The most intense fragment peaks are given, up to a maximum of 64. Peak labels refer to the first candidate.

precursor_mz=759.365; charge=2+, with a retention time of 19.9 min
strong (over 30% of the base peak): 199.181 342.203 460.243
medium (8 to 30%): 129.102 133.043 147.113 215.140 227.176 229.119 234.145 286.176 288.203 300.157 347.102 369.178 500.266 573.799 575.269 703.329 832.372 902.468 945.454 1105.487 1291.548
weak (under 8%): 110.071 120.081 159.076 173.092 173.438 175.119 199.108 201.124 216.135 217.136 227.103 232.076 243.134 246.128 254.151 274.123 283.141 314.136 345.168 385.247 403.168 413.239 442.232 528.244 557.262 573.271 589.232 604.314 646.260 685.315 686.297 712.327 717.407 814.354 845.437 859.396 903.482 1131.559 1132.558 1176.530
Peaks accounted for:
| m/z | ion |
|---|---|
| 460.243 | y_4 |
| 199.181 | a_2 |
| 342.203 | b_3 |
| 832.372 | y_7 |
| 227.176 | b_2 |
| 234.145 | y_2 |
| 945.454 | y_8 |
| 575.269 | y_5 |
| 347.102 | internal DAC[Carbamidomethyl] |
| 1105.487 | y_9 |
| 703.329 | y_6 |
| 1291.548 | y_11 |
| 215.140 | internal LE-CO |
| 229.119 | internal LD |
| 129.102 | y_1-H2O |
| 300.157 | internal LDA |
| 147.113 | y_1 |
| 133.043 | C(cam) immonium |
| 227.103 | internal PE |
| 246.128 | internal C[Carbamidomethyl]L-CO |
| 814.354 | y_7-H2O |
| 1176.530 | y_10 |
| 686.297 | y_6-NH3 |
| 232.076 | internal AC[Carbamidomethyl] |
| 314.136 | internal PES |
| 573.271 | b_5 |
| 442.232 | y_4-H2O |
| 413.239 | b_4 |
| 216.135 | y_2-H2O |
| 274.123 | internal C[Carbamidomethyl]L |
| 403.168 | internal C[Carbamidomethyl]LE |
| 243.134 | internal LE |
| 685.315 | y_6-H2O |
| 385.247 | a_4 |
| 199.108 | internal PE-CO |
| 201.124 | internal LD-CO |
| 557.262 | y_5-H2O |
Sequence: ILDAC[Carbamidomethyl]LEQDPESK, probability 0.99
PTMs: carbamidomethylation on C5
Formula: C63H104N16O25S
Calculated monoisotopic mass: 1516.7079 Da
Share of listed intensity explained: 75%
Cleavages seen: 10 of 12
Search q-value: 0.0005
Observed mass: 1516.715 Da
Order taken from the database: P10-E11

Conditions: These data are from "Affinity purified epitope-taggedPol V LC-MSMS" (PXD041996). Species sampled: Arabidopsis thaliana. Anti-FLAG affinity purification of Pol V from T87 cells, anion exchange, filter-aided urea/IAA processing, trypsin digestion; C18 nanoLC 60 min gradient, Q Exactive data-dependent top 10 HCD. Sample conditions: strain: T87 cell line; material: cultured cells; genotype: stably expressing 3xFLAG-10xHis-NRPE1 and GFP; extract: anti-FLAG affinity purified Pol V complex; medium: JPL3 medium. Cleaved with trypsin. Fragmentation by HCD; spectra measured on Q Exactive.